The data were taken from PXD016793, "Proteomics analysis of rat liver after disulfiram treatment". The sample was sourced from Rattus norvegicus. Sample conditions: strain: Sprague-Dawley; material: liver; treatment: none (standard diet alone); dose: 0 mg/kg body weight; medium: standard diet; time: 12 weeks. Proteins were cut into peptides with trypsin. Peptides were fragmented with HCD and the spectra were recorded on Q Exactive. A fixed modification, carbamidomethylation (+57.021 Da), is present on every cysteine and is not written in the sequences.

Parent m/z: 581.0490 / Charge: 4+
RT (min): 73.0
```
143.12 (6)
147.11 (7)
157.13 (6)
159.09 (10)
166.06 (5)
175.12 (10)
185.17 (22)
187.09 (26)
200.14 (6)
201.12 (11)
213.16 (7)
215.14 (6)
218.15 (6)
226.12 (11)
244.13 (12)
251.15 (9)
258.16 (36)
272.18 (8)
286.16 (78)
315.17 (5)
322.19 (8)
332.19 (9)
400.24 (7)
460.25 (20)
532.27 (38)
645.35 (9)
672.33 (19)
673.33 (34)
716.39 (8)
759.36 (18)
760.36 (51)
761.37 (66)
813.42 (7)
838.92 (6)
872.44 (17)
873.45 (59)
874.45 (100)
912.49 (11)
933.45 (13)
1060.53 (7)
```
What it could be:
1. IVDKPGDHDRETLEAIAENAK (strong)
PTMs: none | Molecular formula: C98H161N29O36 | Calculated monoisotopic mass: 2320.1659 Da | Error: +0.4 ppm | Observed mass: 2320.167 Da | Order not fixed by the main ion series: I1-V2, D3-K4, P5-E14, A17-E18
Fragment assignments: 147.11 [y1]; 218.15 [y2]; 332.19 [y3]; 532.27 [y5]; 645.35 [y6]; 716.39 [y7]; 933.45 [y17^2]; 213.16 [b2]; 838.92 [b15^2]; 200.14 [y2-18]; 201.12 [y2-17]; 315.17 [y3-17]; 673.33 [b12-18^2]; 185.17 [a2]